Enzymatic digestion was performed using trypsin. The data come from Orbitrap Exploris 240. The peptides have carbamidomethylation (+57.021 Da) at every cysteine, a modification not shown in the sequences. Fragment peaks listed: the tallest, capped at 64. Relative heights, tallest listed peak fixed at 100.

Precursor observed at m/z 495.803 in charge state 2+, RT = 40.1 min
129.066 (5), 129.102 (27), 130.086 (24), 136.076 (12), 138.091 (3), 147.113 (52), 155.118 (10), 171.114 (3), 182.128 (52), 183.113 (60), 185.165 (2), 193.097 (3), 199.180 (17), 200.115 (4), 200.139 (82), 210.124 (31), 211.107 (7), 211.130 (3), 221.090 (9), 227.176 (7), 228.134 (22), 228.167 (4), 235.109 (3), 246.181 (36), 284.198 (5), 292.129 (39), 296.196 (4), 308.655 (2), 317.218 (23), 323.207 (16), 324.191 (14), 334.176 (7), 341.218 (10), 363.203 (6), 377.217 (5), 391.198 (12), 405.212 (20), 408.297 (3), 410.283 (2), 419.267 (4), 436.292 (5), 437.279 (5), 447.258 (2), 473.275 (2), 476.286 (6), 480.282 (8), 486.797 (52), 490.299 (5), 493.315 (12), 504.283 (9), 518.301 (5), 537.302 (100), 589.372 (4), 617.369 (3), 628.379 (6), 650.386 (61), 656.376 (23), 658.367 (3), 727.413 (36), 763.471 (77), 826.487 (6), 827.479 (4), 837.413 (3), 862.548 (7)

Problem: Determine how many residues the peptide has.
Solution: 9 residues long.

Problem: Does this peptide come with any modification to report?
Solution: None to report.

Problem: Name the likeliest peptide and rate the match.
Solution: QVLLGYAVK
Confidence in the match: very strong, 99%
Alternatives: nothing close

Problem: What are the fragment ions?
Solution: 537.30 is y5, 200.14 is a2, 763.47 is y7, 650.39 is y6, 147.11 is y1, 486.80 is prec-18^2, 292.13 is int GYA, 246.18 is y2, 727.41 is b7-18, 210.12 is b2-18, 129.10 is y1-18, 130.09 is y1-17, 656.38 is b6-18, 317.22 is y3, 228.13 is b2, 405.21 is int LGYA, 199.18 is int LL-28, 323.21 is b3-18, 324.19 is b3-17, 493.32 is b5-18, 391.20 is int GYAV, 136.08 is imm Y, 341.22 is b3, 221.09 is int GY, 480.28 is y4, 211.11 is b2-17, 334.18 is int LGY, 227.18 is int LL, 826.49 is b8-18, 436.29 is b4-18, 437.28 is b4-17, 284.20 is int LLG, 211.13 is b2-18 13C, 193.10 is int GY-28, 235.11 is int YA, 171.11 is int LG, 447.26 is int LLGY